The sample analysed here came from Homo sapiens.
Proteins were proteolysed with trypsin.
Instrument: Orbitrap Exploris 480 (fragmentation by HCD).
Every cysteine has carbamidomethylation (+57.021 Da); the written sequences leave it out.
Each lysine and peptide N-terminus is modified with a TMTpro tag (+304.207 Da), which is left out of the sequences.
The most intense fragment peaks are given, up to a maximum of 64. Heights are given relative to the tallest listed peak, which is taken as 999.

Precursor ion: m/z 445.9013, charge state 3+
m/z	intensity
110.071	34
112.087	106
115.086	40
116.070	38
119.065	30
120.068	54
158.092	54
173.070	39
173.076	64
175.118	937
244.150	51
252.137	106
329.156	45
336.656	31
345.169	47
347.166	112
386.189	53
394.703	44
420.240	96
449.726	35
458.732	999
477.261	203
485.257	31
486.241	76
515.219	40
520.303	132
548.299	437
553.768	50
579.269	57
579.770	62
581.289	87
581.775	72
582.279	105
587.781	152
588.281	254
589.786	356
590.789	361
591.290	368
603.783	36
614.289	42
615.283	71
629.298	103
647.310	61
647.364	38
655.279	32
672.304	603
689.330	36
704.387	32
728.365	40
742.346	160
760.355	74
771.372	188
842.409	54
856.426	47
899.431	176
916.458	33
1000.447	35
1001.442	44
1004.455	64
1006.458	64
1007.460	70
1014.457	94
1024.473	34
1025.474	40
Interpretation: DGAVGERGDR
Certainty: 99%
Elemental formula: C47[13C]7H91N17[15N]2O20
Monoisotopic mass: 1334.6863 Da
Precursor mass error: -3.2 ppm
Share of listed intensity explained: 60%
Cleavages seen: 8 of 9
Protein: Collagen alpha-2(V) chain (COL5A2, P05997)
Protein's organism: Homo sapiens
Order not shown by the fragments: G8-D9
Labelled peaks:
112.087: imm(R-NH3)
158.092: y1-NH3+
175.118: y1+
252.137: y4++
329.156: y3-H2O+
336.656: y6-NH3++
345.169: y6++
347.166: y3+
386.189: y7-NH3++
394.703: y7++
420.240: b1+
449.726: y9-H2O++
458.732: y9++
477.261: b2+
485.257: y4-H2O+
486.241: y4-NH3+
520.303: a3+
548.299: b3+
581.289: b9++
615.283: y5-NH3+
647.364: b4+
672.304: y6-NH3+
689.330: y6+
704.387: b5+
771.372: y7-NH3+
842.409: y8-NH3+
899.431: y9-NH3+
916.458: y9+